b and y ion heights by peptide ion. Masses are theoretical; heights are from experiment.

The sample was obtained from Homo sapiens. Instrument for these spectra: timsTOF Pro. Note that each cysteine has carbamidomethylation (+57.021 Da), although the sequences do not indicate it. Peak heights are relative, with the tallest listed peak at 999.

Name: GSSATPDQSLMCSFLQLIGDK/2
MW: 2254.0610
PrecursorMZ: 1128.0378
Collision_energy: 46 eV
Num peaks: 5
319.161 740 y3
432.245 597 y4
786.472 639 y7
944.432 316 b10
1235.503 999 b12

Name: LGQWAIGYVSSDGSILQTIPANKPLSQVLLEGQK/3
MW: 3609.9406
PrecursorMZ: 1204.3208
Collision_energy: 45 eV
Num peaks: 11
556.288 999 b5
669.372 556 b6
726.393 169 b7
811.467 532 y15(2+)
889.457 942 b8
988.525 177 b9
1075.557 435 b10
1095.646 580 y20(2+)
1312.219 572 y25(2+)
1361.753 379 y26(2+)
1471.795 741 y28(2+)

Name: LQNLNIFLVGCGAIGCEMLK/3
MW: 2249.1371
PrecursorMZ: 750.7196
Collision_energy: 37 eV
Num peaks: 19
356.193 570 b3
391.237 490 y3
520.280 516 y4
569.756 912 y10(2+)
583.320 697 b5
598.267 691 y11(2+)
680.311 456 y5
696.404 637 b6
737.332 670 y6
834.419 570 y15(2+)
843.472 999 b7
850.416 677 y7
921.453 523 y8
956.556 490 b8
978.475 496 y9
1112.646 174 b10
1138.505 516 y10
1195.527 711 y11
1294.595 60 y12

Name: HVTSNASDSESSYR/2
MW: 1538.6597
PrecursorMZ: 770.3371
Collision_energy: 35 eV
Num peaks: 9
237.135 486 b2
539.257 526 b5
610.294 999 b6
697.326 412 b7
812.353 628 b8
843.348 506 y7
930.380 641 y8
1202.492 513 y11
1303.540 297 y12

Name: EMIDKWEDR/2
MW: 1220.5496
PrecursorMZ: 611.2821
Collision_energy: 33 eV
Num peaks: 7
261.090 999 b2
290.146 743 y2
419.188 795 y3
605.268 552 y4
733.363 381 y5
848.390 631 y6
961.474 263 y7

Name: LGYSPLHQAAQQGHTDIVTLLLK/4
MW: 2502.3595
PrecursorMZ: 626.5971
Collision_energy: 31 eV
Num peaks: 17
260.197 635 y2
373.281 472 y3
518.261 351 b5
587.413 155 y5
669.393 614 y12(2+)
686.481 999 y6
768.404 493 b7
852.908 391 b16(2+)
868.489 756 y16(2+)
896.462 587 b8
937.018 729 y17(2+)
967.500 621 b9
993.560 425 y18(2+)
1009.508 601 b19(2+)
1015.640 742 y9
1042.087 142 y19(2+)
1152.699 520 y10

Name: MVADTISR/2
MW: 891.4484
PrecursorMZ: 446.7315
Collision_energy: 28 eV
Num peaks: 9
231.116 50 b2
262.151 39 y2
375.235 29 y3
476.283 323 y4
518.228 28 b5
591.310 190 y5
631.312 22 b6
662.347 999 y6
761.415 409 y7

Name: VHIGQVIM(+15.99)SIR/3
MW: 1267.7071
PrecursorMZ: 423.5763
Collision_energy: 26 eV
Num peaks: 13
237.135 204 b2
288.203 228 y2
350.219 335 b3
375.235 316 y3
407.240 114 b4
522.270 999 y4
535.299 472 b5
634.367 474 b6
635.354 48 y5
734.423 377 y6
747.451 188 b7
894.487 209 b8
919.503 61 y8

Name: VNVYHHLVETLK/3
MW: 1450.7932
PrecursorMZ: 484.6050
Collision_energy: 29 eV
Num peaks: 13
313.187 872 b3
420.253 745 y7(2+)
488.782 856 y8(2+)
490.287 999 y4
570.314 817 y9(2+)
589.356 452 y5
676.870 500 y11(2+)
702.440 721 y6
750.368 531 b6
839.499 698 y7
863.452 349 b7
976.557 856 y8
1139.621 563 y9

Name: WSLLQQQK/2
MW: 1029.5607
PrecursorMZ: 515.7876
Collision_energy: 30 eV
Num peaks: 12
274.119 112 b2
275.171 44 y2
387.203 156 b3
403.230 262 y3
500.287 75 b4
531.289 454 y4
628.345 75 b5
644.373 699 y5
756.404 25 b6
757.457 381 y6
844.489 999 y7
884.462 43 b7

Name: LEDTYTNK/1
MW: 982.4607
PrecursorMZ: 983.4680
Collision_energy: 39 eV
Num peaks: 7
362.203 999 y3
459.209 726 b4
525.267 658 y4
622.272 606 b5
626.314 709 y5
723.320 658 b6
741.341 802 y6